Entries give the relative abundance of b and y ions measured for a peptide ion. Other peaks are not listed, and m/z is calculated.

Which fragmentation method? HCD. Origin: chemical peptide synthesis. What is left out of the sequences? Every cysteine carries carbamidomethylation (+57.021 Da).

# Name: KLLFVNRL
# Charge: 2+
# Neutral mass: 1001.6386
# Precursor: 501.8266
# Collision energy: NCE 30
242.186(12)[b2] 355.270(10)[b3] 402.246(7)[y3] 436.279(3)[b7++] 501.314(21)[y4] 601.407(2)[b5]
648.383(53)[y5] 761.467(100)[y6] 874.551(48)[y7]
END

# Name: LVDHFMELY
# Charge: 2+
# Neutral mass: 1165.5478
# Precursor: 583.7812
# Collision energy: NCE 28
182.081(75)[y1] 213.160(2)[b2] 295.165(19)[y2] 436.702(7)[b7++] 465.246(6)[b4] 493.244(2)[b8++]
612.314(14)[b5] 743.354(15)[b6] 872.397(100)[b7] 954.403(3)[y7] 985.481(47)[b8]
END

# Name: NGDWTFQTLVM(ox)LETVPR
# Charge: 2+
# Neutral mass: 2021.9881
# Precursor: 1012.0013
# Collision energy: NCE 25
172.072(7)[b2] 175.119(3)[y1] 272.172(100)[y2] 287.099(21)[b3] 371.240(21)[y3] 472.288(27)[y4]
473.178(18)[b4] 574.226(20)[b5] 601.330(24)[y5] 714.414(19)[y6] 721.294(12)[b6] 725.392(2)[y12++]
849.353(13)[b7] 861.450(45)[y7] 868.956(11)[y14++] 950.400(10)[b8] 954.980(1)[y16++] 960.518(48)[y8]
1063.484(10)[b9] 1073.602(30)[y9] 1162.553(12)[b10] 1174.650(43)[y10] 1302.709(34)[y11] 1309.588(5)[b11]
1422.672(4)[b12] 1449.777(29)[y12] 1550.825(19)[y13] 1652.762(3)[b14] 1736.904(2)[y14] 1751.831(3)[b15]
END

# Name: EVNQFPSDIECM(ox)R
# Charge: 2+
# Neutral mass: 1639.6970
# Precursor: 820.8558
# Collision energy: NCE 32
175.119(4)[y1] 229.118(6)[b2] 343.161(8)[b3] 471.220(12)[b4] 482.185(6)[y3] 512.215(8)[y8++]
585.750(5)[y9++] 611.228(6)[y4] 618.288(8)[b5] 724.312(10)[y5] 839.339(4)[y6] 926.371(7)[y7]
1023.423(100)[y8] 1170.492(18)[y9] 1298.550(2)[y10] 1412.593(1)[y11]
END

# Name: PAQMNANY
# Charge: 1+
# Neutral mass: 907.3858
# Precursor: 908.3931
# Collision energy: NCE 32
169.097(10)[b2] 296.124(4)[y2] 297.156(100)[b3] 367.161(1)[y3] 542.239(16)[b5] 612.245(2)[y5]
613.276(18)[b6] 727.319(8)[b7]
END

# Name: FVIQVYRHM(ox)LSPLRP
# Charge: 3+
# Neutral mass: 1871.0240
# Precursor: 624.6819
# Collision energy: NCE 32
116.071(8)[y1] 247.144(58)[b2] 360.228(5)[b3] 482.309(9)[y4] 483.763(2)[y8++] 488.287(4)[b4]
522.293(2)[b8++] 561.814(6)[y9++] 569.341(8)[y5] 595.811(3)[b9++] 643.345(39)[y10++] 652.353(2)[b10++]
682.425(9)[y6] 692.880(62)[y11++] 756.909(88)[y12++] 813.451(100)[y13++] 829.460(2)[y7] 862.985(12)[y14++]
906.520(3)[b7]
END

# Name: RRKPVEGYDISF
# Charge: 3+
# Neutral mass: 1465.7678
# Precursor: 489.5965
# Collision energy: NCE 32
166.086(23)[y1] 253.118(12)[y2] 383.738(3)[b6++] 493.780(3)[b8++] 551.294(100)[b9++] 607.836(15)[b10++]
651.352(13)[b11++]
END

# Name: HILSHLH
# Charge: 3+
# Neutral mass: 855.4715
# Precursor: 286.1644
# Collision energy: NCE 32
156.077(100)[y1] 203.614(10)[y3++] 251.150(90)[b2] 269.161(32)[y2] 364.234(6)[b3] 406.220(4)[y3]
451.266(7)[b4] 493.252(5)[y4] 606.336(2)[y5]
END

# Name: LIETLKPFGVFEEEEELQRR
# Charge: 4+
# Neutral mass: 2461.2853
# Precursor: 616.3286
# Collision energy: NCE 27
227.175(14)[b2] 356.218(1)[b3] 455.553(2)[y10+++] 544.770(2)[y8++] 588.957(2)[y14+++] 609.291(4)[y9++]
631.655(5)[y15+++] 669.350(1)[y16+++] 682.826(7)[y10++] 703.032(11)[y17+++] 732.360(2)[y11++] 746.046(100)[y18+++]
760.871(4)[y12++] 783.741(14)[y19+++] 834.405(1)[y13++] 882.931(35)[y14++] 946.979(3)[y15++] 1003.521(2)[y16++]
END

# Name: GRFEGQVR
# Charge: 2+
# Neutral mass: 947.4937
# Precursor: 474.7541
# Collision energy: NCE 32
175.119(75)[y1] 214.130(20)[b2] 274.187(10)[y2] 368.193(10)[y6++] 402.246(5)[y3] 459.267(80)[y4]
490.241(25)[b4] 547.262(20)[b5] 588.310(50)[y5] 675.321(65)[b6] 735.378(100)[y6] 774.389(25)[b7]
END

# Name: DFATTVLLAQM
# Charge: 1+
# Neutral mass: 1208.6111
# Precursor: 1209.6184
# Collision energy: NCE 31
263.103(40)[b2] 278.117(21)[y2] 334.140(62)[b3] 349.154(17)[y3] 435.187(48)[b4] 462.238(6)[y4]
536.235(25)[b5] 575.322(8)[y5] 635.304(100)[b6] 748.388(81)[b7] 861.472(21)[b8] 932.509(8)[b9]
END